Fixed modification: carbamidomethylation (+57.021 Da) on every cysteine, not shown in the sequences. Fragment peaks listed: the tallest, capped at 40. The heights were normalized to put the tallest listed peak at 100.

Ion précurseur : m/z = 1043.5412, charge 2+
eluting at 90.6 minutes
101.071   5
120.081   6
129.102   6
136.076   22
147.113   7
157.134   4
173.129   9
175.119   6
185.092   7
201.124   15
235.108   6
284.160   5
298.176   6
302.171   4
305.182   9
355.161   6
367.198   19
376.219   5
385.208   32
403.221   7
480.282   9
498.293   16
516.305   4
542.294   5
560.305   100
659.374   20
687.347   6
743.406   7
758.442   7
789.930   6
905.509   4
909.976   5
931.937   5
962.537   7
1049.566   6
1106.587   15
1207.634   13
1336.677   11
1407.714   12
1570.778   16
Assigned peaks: 147.113 y1 +K | 305.182 y3 +SA | 376.219 y4 +A | 560.305 y6 +PS | 659.374 y7 +V | 758.442 y8 +V | 905.509 y9 +F | 962.537 y10 +G | 1049.566 y11 +S | 1106.587 y12 +G | 1207.634 y13 +T | 1336.677 y14 +E | 1407.714 y15 +A | 1570.778 y16 +Y | 201.124 b2 +SI | 302.171 b3 +T | 403.221 b4 +T | 516.305 b5 +I | 129.102 y1-H2O | 542.294 y6-H2O | 284.160 b3-H2O | 385.208 b4-H2O | 498.293 b5-H2O | 173.129 a2 | 185.092 internal PS | 235.108 internal YA | 120.081 immonium F | 136.076 immonium Y
Rank 1: SITTIYAETGSGFVVPSASAK
How sure: 99%
Modifications: none
Chemical formula: C93H148N22O32
Calculated monoisotopic mass: 2085.0630 Da
Precursor error: +2.3 ppm
Intensity explained: 82%
Cleavages seen: 17 of 20
Protein match: 2,4-dienoyl-CoA reductase [(3E)-enoyl-CoA-producing], mitochondrial (DECR1, Q16698)
Position in protein: 194-214
Order not fixed by the main ion series: S1-I2, P16-S17, S19-A20

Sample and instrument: The origin of the sample is Homo sapiens. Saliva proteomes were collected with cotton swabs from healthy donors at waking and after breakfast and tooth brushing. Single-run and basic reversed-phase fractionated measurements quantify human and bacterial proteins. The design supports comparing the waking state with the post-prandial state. Sample conditions: material: saliva; clinical group: healthy; fraction: 1. Note that fragmentation was by HCD.